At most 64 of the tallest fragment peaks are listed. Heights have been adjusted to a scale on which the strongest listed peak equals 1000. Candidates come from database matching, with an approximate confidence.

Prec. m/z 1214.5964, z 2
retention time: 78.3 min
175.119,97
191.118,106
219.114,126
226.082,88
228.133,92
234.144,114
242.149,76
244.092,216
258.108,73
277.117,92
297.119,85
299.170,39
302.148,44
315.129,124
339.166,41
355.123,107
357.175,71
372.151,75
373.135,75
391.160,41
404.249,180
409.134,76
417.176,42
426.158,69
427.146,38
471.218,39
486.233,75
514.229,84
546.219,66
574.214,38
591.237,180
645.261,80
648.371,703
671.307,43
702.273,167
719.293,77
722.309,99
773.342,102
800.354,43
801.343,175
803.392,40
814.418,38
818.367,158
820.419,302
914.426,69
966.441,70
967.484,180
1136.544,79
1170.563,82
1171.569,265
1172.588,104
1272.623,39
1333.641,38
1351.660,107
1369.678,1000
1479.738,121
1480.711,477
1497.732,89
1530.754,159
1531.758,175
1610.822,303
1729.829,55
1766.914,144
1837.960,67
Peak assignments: 234.144 (y(2)) | 404.249 (y(4)) | 648.371 (y(6)) | 820.419 (y(7)) | 967.484 (y(8)) | 1171.569 (y(10)) | 1272.623 (y(11)) | 1369.678 (y(12)) | 1497.732 (y(13)) | 1610.822 (y(14)) | 1766.914 (y(16)) | 1837.960 (y(17)) | 219.114 (b(2)) | 591.237 (b(5)) | 719.293 (b(7)) | 818.367 (b(8)) | 803.392 (y(7)-NH3) | 1351.660 (y(12)-H2O) | 1479.738 (y(13)-H2O) | 1480.711 (y(13)-NH3) | 1170.563 (y(21)-NH3++) | 574.214 (b(5)-NH3) | 702.273 (b(7)-NH3) | 800.354 (b(8)-H2O) | 801.343 (b(8)-NH3) | 914.426 (b(9)-NH3) | 191.118 (a(2)) | 226.082 (int. EN-H2O) | 228.133 (int. AGV) | 242.149 (int. IQ) | 244.092 (int. EN) | 258.108 (int. EAG) | 277.117 (int. FE) | 297.119 (int. NEA-H2O) | 302.148 (int. PFG) | 315.129 (int. NEA) | 355.123 (int. ENE-H2O) | 357.175 (int. EAGV) | 372.151 (int. NEAG) | 373.135 (int. ENE) | 391.160 (int. FEN) | 417.176 (int. FD(cam)P) | 722.309 (int. PTGFFD(cam))
Best candidate: AFENEAGVIQPTGFFD(cam)PFGLSK
Posterior probability: 0.90
Formula: C113H162N26O34; Monoisotopic mass: 2427.1747 Da; Cleavages seen: 14 of 21; Protein match: Protein fucoxanthin chlorophyll a/c protein (PTTT1_LOCUS43426, A0A8J9X5X0); Organism: Phaeodactylum tricornutum; Observed mass: 2427.178 Da

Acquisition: Origin (species): Phaeodactylum tricornutum. Peptides were generated by digestion with trypsin. Measured on Q Exactive Plus.